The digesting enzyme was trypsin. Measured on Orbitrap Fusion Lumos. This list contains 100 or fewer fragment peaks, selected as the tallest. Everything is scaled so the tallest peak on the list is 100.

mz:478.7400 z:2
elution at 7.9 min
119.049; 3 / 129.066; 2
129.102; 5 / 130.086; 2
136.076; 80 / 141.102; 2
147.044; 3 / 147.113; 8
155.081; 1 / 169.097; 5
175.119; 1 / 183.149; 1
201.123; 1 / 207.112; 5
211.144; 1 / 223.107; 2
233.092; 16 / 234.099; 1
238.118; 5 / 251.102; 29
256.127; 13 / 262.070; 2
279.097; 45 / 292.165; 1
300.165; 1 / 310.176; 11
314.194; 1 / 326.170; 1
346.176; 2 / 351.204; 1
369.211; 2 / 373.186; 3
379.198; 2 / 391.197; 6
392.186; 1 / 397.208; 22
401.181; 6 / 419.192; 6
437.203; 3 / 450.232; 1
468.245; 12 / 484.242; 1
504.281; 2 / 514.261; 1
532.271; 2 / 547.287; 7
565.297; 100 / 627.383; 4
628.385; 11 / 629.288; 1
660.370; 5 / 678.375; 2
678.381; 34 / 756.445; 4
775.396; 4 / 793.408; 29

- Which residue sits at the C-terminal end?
  The residue is lysine (K).

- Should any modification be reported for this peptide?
  No modification to report.

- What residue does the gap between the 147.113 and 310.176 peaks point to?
  A residue mass of 163.063, that of tyrosine (Y), matches the observed gap of 163.063.

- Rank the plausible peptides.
  YDLPASYK
Estimated confidence: 0.99
Close rivals: none

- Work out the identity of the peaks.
  129.102 y1-H2O, 130.086 y1-NH3, 136.076 Y immonium, 141.102 PA-CO internal, 147.113 y1, 169.097 PA internal, 183.149 LP-CO internal, 211.144 LP internal, 238.118 PAS-H2O internal, 251.102 a2, 256.127 PAS internal, 279.097 b2, 292.165 y2-H2O, 310.176 y2, 326.170 DLP internal, 369.211 LPAS internal, 379.198 y3-H2O, 397.208 y3, 419.192 PASY internal, 450.232 y4-H2O, 468.245 y4, 547.287 y5-H2O, 565.297 y5, 629.288 b6-H2O, 660.370 y6-H2O, 678.381 y6, 775.396 y7-H2O, 793.408 y7

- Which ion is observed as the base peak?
  That peak, m/z 565.297, is y5: the last 5 residues (PASYK), charge 1+.

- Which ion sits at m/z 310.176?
  m/z 310.176 is identified as y2, representing the last 2 residues (YK), charge 1+.

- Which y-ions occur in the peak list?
  y1, y2, y3, y4, y5, y6 and y7.

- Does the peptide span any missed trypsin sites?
  Zero.